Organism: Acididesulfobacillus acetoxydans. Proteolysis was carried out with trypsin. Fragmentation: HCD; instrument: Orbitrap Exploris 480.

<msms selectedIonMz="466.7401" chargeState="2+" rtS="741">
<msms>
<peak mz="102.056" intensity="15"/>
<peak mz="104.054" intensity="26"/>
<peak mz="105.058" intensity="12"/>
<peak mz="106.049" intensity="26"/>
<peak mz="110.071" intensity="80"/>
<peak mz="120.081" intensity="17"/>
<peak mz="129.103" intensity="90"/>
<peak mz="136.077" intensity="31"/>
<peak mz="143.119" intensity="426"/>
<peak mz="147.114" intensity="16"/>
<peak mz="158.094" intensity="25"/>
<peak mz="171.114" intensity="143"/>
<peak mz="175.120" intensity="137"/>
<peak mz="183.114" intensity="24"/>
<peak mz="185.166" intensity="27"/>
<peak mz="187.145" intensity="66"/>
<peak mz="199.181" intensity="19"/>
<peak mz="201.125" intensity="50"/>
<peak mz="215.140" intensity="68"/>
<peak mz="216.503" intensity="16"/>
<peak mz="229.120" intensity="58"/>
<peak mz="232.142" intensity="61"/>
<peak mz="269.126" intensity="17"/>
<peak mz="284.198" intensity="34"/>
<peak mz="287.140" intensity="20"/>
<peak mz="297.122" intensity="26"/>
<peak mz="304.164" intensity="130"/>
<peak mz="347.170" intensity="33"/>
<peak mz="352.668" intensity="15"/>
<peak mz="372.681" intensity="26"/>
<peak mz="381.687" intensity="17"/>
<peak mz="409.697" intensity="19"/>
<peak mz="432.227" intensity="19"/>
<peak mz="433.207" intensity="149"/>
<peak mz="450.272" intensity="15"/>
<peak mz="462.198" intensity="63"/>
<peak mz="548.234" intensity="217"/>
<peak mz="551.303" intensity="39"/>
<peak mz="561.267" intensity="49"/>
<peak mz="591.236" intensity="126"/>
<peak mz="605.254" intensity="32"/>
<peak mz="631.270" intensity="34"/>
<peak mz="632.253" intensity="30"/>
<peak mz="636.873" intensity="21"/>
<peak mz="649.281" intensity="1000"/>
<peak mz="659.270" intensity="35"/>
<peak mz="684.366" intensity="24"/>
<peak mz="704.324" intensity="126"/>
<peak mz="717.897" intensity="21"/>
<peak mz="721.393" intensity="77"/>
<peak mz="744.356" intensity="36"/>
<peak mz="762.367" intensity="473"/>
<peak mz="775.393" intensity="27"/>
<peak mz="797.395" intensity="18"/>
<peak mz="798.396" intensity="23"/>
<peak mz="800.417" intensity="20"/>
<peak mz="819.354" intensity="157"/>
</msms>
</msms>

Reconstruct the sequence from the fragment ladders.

The precursor at m/z 466.7401, charge 2+, has a neutral mass of 931.466 Da.

y-ion ladder, read starting at the C-terminus, from H2O plus a proton (19.018):
y1 175.120: +156.102 = R
y2 304.164: +129.044 = E
y3 433.207: +129.043 = E
y4 548.234: +115.027 = D
y5 649.281: +101.047 = T
y6 762.367: +113.086 = L/I
Beyond the last y ion, up to the whole peptide (MH+): 170.11 = possibly A + V, or G + L/I (order not shown)

Here is the b series, read from the N-terminus and starting from a proton (1.007):
b2 171.114: +170.107 = possibly A + V, or G + L/I (order not shown)
b3 284.198: +113.084 = L/I

Combined: [gap 170.107]LTDEER. These steps give only the mass of each gap. Any L could be I.

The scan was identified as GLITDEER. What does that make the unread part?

GL accounts for the 170.107 gap (calc. 170.106).
The whole peptide comes to 931.461 Da, against 931.466 measured.

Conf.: secure
Fragment matches: y1+ = 175.120, y2+ = 304.164, y3+ = 433.207, y4+ = 548.234, y5+ = 649.281, y6+ = 762.367, y6++ = 381.687, b2+ = 171.114, b3+ = 284.198, y1-NH3+ = 158.094, y2-NH3+ = 287.140, y5-H2O+ = 631.270, y5-NH3+ = 632.253, y6-H2O+ = 744.356, y6-H2O++ = 372.681, a2+ = 143.119, internal-IT-CO = 187.145, internal-IT = 215.140, E immonium = 102.056